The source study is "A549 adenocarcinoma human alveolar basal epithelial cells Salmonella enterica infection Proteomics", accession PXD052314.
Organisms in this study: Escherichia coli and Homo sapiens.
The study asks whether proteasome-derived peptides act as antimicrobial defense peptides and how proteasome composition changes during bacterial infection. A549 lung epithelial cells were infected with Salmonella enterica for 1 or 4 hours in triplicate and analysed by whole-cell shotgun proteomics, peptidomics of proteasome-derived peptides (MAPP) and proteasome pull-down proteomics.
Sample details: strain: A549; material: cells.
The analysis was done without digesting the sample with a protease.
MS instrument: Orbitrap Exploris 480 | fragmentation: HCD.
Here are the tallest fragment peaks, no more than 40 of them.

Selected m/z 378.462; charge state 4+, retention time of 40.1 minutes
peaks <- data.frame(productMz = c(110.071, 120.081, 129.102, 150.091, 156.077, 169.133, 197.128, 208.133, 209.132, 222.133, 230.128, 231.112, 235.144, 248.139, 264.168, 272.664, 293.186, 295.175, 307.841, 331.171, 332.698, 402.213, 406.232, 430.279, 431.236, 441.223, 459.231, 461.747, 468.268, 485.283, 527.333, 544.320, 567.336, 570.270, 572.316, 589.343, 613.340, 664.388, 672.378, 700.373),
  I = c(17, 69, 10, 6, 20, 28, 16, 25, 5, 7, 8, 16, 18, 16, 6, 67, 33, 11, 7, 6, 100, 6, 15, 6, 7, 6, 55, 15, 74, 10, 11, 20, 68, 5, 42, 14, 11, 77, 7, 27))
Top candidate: SSRAGLQFPVGRVH
Match probability: 99%
Mods: none; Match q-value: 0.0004; Measured neutral mass: 1509.819 Da; Residues whose order the peaks leave open: S1-R3, G11-V13
Fragment assignments: imm H at 110.071 | imm F at 120.081 | y(1) at 156.077 | int. PV-CO at 169.133 | int. PV at 197.128 | y(6)+++ at 222.133 | b(3) at 331.171 | y(6)++ at 332.698 | b(4) at 402.213 | y(7)++ at 406.232 | a(5) at 431.236 | b(5)-H2O at 441.223 | b(5) at 459.231 | y(8)-NH3++ at 461.747 | y(4) at 468.268 | a(6) at 544.320 | y(5) at 567.336 | b(6) at 572.316 | y(6) at 664.388 | a(7) at 672.378 | b(7) at 700.373